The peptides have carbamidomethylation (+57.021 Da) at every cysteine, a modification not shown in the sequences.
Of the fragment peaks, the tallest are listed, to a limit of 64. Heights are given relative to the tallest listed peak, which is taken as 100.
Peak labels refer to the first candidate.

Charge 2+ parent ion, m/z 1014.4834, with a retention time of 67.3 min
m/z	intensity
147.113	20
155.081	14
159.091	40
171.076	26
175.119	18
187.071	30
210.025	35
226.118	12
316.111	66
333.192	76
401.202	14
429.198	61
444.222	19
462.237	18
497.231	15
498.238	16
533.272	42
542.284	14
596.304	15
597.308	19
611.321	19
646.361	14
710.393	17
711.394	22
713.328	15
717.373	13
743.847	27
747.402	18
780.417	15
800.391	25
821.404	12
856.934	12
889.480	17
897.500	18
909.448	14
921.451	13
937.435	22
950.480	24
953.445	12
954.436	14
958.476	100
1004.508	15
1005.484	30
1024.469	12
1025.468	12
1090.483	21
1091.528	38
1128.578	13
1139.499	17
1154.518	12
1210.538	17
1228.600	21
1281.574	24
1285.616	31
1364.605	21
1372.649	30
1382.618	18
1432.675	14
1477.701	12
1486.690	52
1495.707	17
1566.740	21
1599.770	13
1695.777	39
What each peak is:
- y1+ +K, 147.11
- y2+ +W, 333.19
- y3+ +E, 462.24
- y4+ +A, 533.27
- y5+ +I, 646.36
- y6+ +T, 747.40
- y8+ +AA, 889.48
- y9+ +D, 1004.51
- y10+ +S, 1091.53
- y11+ +H, 1228.60
- y12+ +G, 1285.62
- y13+ +S, 1372.65
- y14+ +N, 1486.69
- y14++, 743.85
- y15+ +I, 1599.77
- y16++ +L, 856.93
- y17++ +E, 921.45
- b2+ +AD, 187.07
- b3+ +E, 316.11
- b4+ +L, 429.20
- b5+ +I, 542.28
- b8+ +NSG, 800.39
- b9+ +H, 937.44
- b10+ +S, 1024.47
- b11+ +D, 1139.50
- b12+ +A, 1210.54
- b13+ +A, 1281.57
- b14+ +T, 1382.62
- b15+ +I, 1495.71
- b16+ +A, 1566.74
- b17+ +E, 1695.78
- y3-H2O+, 444.22
- b14-H2O+, 1364.61
- b15-H2O+, 1477.70
- a4+, 401.20
- a9+, 909.45
- p-H2O++, 1005.48
- imm. W, 159.09
- b10+ 13C, 1025.47
Best match: ADELINSGHSDAATIAEWK 99%
Mods: none
Formula: C87H134N24O32
Calculated mass: 2026.9596 Da
Precursor error: -3.6 ppm
Share of listed intensity explained: 66%
Bond coverage: 17 of 18
Protein match: Spectrin beta chain, non-erythrocytic 1 (SPTBN1, Q01082)
Location: 1762-1780
Organism: Homo sapiens
Order not fixed by the main ion series: A1-D2

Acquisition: The sample originates from Homo sapiens. Sample conditions: material: lung tissue; clinical group: adjacent non-malignant lung tissue; method: nanoLC-MS/MS, Q Exactive Plus, data-dependent, label-free. The fragments were produced by HCD.